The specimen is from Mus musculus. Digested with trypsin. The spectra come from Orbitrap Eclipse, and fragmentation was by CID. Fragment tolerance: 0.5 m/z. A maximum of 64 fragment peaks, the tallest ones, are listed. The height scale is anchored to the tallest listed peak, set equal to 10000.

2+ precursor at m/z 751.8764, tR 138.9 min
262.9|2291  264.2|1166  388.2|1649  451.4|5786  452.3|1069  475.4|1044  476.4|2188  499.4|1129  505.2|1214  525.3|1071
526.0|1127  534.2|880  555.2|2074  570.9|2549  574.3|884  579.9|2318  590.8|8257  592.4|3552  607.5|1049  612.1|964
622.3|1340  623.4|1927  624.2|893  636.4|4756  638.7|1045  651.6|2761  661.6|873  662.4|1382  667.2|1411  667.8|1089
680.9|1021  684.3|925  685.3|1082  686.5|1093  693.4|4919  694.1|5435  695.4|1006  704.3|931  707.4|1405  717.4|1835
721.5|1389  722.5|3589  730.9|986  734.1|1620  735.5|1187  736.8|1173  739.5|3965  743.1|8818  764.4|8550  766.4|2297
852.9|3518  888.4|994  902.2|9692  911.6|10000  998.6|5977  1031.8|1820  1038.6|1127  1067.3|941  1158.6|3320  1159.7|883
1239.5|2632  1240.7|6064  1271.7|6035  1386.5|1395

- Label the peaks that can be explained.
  {"592.4": "y5", "739.5": "y6 +F", "1038.6": "y8 +WI", "764.4": "b3 +[TMTpro]-C[Carbamidomethyl]WI", "911.6": "b4 +F", "998.6": "b5 +S", "1158.6": "b6 +C[Carbamidomethyl]", "1271.7": "b7 +L", "574.3": "y5-H2O", "623.4": "a2", "743.1": "precursor-H2O++", "1159.7": "b6 13C"}

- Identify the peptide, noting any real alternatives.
  1. [TMTpro]-C[Carbamidomethyl]WIFSC[Carbamidomethyl]LNV: 99%

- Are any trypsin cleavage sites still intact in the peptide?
  None were missed.

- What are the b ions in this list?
  b3, b4, b5, b6 and b7.

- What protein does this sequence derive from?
  Bleomycin hydrolase (Blmh, Q8R016), residues 73 to 81.

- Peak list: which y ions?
  y5, y6 and y8.